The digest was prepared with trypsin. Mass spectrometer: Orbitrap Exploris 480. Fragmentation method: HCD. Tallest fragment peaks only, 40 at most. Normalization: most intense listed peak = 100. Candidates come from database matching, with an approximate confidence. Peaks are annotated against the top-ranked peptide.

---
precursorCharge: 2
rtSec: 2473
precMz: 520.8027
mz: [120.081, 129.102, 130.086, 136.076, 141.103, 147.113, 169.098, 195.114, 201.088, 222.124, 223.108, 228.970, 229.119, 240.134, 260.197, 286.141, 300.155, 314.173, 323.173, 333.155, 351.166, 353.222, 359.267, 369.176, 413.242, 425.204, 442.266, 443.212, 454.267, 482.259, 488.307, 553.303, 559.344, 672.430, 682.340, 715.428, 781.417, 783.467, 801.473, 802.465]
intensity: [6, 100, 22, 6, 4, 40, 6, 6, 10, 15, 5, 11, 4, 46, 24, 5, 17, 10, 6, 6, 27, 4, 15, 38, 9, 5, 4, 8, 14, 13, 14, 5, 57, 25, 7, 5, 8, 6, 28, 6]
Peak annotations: [(129.102, "y1-H2O"), (130.086, "y1-NH3"), (147.113, "y1"), (201.088, "internal AE"), (222.124, "b2-H2O"), (223.108, "b2-NH3"), (229.119, "internal EV"), (240.134, "b2"), (260.197, "y2"), (300.155, "internal AEV"), (314.173, "internal EIA"), (333.155, "b6-NH3^2+"), (351.166, "b3-H2O"), (359.267, "y3"), (369.176, "b3"), (413.242, "internal IAEV"), (442.266, "internal KEIA"), (443.212, "internal EIAE"), (454.267, "a4"), (482.259, "b4"), (488.307, "y4"), (553.303, "b5"), (559.344, "y5"), (672.430, "y6"), (682.340, "b6"), (781.417, "b7"), (783.467, "y7-H2O"), (801.473, "y7")]
Best match: (-17.03)-QKEIAEVLK - 0.99
Mods: cyclisation to pyroglutamate on the N-terminus
Chemical formula: C47H81N11O15
Error: -0.5 ppm
Explained intensity: 89%
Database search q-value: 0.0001
Observed mass: 1039.591 Da
Order not fixed by the main ion series: Q1-K2